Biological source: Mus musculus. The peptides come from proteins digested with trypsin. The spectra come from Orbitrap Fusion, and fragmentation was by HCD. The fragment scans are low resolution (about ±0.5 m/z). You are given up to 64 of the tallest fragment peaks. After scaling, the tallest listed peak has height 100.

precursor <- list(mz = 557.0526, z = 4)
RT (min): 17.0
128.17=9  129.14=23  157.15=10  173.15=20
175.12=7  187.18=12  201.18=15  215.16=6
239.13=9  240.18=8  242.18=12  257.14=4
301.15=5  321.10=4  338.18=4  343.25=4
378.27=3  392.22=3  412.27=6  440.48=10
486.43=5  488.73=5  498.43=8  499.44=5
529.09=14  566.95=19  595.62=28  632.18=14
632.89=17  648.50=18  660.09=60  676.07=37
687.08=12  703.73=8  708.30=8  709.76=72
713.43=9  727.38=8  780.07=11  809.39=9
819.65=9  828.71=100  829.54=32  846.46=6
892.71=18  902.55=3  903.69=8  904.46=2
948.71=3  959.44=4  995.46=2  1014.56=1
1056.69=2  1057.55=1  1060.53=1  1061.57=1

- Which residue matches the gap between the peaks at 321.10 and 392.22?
  Observed difference: 71.12. Matching residue: alanine (A). Residue mass: 71.04.

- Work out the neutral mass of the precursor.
  The value is 2224.181 Da, the product of (m/z − 1.00728) and 4.

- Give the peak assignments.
  y3 +SSK 321.10 | y4 +A 392.22 | y10 1056.69 | y10++ 529.09 | y14++ 687.08 | y16++ +GE 780.07 | y17++ +P 828.71 | y18++ +K 892.71 | y18+++ 595.62 | y20+++ +LQ 676.07 | y21+++ +T 709.76 | b2 +VT 201.18 | y1-H2O 129.14 | y7-NH3 713.43 | y17-H2O++ 819.65 | a2 173.15 | y10 13C 1057.55

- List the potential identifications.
  #1 VTLQKPGESGGDGLRPQIASSK (0.99)